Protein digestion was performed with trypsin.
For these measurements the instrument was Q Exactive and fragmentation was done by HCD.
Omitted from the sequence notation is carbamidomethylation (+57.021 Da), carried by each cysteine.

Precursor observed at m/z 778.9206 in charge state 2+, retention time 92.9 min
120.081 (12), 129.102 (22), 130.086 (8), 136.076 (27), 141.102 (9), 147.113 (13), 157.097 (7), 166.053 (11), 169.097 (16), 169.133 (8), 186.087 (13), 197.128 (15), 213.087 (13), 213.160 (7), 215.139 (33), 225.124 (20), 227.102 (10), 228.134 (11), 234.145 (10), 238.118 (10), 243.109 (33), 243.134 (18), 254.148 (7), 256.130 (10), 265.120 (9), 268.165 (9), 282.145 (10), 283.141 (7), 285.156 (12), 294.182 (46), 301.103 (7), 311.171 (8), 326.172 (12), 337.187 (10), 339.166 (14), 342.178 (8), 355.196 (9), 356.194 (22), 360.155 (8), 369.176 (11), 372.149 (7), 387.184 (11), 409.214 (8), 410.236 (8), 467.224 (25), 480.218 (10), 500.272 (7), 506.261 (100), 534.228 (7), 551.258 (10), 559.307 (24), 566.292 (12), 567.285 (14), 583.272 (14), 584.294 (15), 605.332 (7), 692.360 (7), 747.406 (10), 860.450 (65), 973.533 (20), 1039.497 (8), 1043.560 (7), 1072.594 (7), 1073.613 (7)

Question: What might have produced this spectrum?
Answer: {"ELGGQVIPASVPDFK": "near certain, 99%"}

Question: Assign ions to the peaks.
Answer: y1 = 147.113; y2 = 294.182; y4 = 506.261; y5 = 605.332; y6 = 692.360; y8 = 860.450; y9 = 973.533; y10 = 1072.594; b2 = 243.134; y1-H2O = 129.102; y1-NH3 = 130.086; b2-H2O = 225.124; b3-H2O = 282.145; b4-H2O = 339.166; b5-H2O = 467.224; b6-H2O = 566.292; a2 = 215.139; internal-PA-CO = 141.102; internal-PA = 169.097; internal-VP-CO = 169.133; internal-GQ = 186.087; internal-VP = 197.128; internal-PD = 213.087; internal-VI = 213.160; internal-QV = 228.134; internal-PAS-H2O = 238.118; internal-GGQ = 243.109; internal-PAS = 256.130; internal-GQV = 285.156; internal-GGQV = 342.178; internal-PASV = 355.196; internal-LGGQ = 356.194; internal-PDF = 360.155; imm. F = 120.081

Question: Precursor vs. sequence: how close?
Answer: Using the theoretical m/z of 778.9196, one obtains an error of +1.3 ppm.

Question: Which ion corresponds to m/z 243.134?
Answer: At m/z 243.134 the ion is b2, which denotes the first 2 residues (EL), charge 1+.